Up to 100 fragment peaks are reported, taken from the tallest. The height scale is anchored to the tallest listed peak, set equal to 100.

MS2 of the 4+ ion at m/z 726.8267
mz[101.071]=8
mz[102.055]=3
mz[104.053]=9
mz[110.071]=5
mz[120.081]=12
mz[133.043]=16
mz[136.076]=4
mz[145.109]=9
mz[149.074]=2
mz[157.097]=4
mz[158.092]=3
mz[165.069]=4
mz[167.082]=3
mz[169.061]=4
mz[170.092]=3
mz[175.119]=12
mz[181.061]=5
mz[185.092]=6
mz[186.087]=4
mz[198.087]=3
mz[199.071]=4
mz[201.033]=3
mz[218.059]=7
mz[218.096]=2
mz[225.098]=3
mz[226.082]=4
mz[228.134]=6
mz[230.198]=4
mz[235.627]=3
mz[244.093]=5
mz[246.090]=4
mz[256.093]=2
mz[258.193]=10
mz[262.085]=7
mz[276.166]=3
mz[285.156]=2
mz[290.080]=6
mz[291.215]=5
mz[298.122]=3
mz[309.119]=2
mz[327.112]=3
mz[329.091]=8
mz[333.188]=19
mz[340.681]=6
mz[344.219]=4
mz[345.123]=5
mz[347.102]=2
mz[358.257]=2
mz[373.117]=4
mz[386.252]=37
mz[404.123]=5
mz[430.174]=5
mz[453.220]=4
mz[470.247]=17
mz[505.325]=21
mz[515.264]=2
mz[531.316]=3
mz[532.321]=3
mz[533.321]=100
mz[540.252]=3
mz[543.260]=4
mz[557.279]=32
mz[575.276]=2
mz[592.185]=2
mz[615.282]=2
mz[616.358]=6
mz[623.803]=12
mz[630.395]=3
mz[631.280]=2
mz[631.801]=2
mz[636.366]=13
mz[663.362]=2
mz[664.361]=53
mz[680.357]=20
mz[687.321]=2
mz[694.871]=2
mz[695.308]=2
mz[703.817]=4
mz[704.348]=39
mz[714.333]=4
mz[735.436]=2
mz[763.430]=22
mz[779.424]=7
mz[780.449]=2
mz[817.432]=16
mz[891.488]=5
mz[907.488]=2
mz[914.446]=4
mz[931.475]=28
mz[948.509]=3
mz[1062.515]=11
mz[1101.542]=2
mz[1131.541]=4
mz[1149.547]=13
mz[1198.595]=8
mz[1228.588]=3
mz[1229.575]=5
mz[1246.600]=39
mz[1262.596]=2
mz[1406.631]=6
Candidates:
1. [+144.1021]-LQFMVQGC[+57.0215]ENM[+15.9949]C[+57.0215]PSMNLFSHGTR, probability 95%
2. [+144.1021]-LQFM[+15.9949]VQGC[+57.0215]ENMC[+57.0215]PSMNLFSHGTR, probability 5%
Same sequence; the site is what is uncertain.
Mods: an iTRAQ 4-plex tag on the N-terminus, carbamidomethylation on C8, oxidation on M11 and carbamidomethylation on C12 | Chemical formula: C118[13C]3H190N35[15N]O37S5 | Calculated mass: 2903.2767 Da | Precursor neutral mass: 2903.278 Da | Residues the ladder does not order: C8-M11
Explained peaks under the best match: 533.32 is b3; 664.36 is b4; 1246.60 is y11; 704.35 is y6; 386.25 is b2; 557.28 is y5; 931.48 is y8; 763.43 is b5; 505.33 is a3; 333.19 is y3; 470.25 is y4; 817.43 is y7; 133.04 is imm. C(cam); 1149.55 is y10; 636.37 is a4; 120.08 is imm. F; 175.12 is y1; 623.80 is y11(2+); 1062.52 is y9; 258.19 is b1; 145.11 is tag ion; 104.05 is imm. M; 101.07 is imm. Q; 329.09 is GC[+57.0215]E-H2O internal; 262.09 is NM[+15.9949] internal; 218.06 is GC[+57.0215] internal; 290.08 is C[+57.0215]E internal; 185.09 is PS internal; 1406.63 is y12; 228.13 is VQ internal; 430.17 is PSMN internal; 345.12 is C[+57.0215]PS internal; 404.12 is C[+57.0215]EN internal; 891.49 is b6; 1229.58 is y11-NH3; 110.07 is imm. H; 244.09 is EN internal; 186.09 is QG internal; 1131.54 is y10-H2O; 226.08 is EN-H2O internal; 703.82 is y12(2+); 157.10 is PS-CO internal; 914.45 is y8-NH3; 230.20 is a1; 543.26 is PSMNL internal; 246.09 is MN internal; 453.22 is y4-NH3; 1228.59 is y11-H2O; 167.08 is PS-H2O internal; 948.51 is b7; 235.63 is y4(2+); 225.10 is SH internal; 276.17 is y2; 540.25 is y5-NH3; 158.09 is y1-NH3; 102.06 is imm. E; 327.11 is C[+57.0215]PS-H2O internal; 358.26 is a2; 735.44 is a5; 285.16 is VQG internal; 575.28 is y10(2+); 687.32 is y6-NH3; 347.10 is GC[+57.0215]E internal; 218.10 is MN-CO internal; 695.31 is y12-NH3(2+)

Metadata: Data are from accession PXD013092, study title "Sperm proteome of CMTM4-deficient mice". The biological source of the sample is Mus musculus. Experimental condition: material: sperm; itraq mix: Cmtm4 knockout and wild type. Digestion protease: trypsin. Instrument: Q Exactive.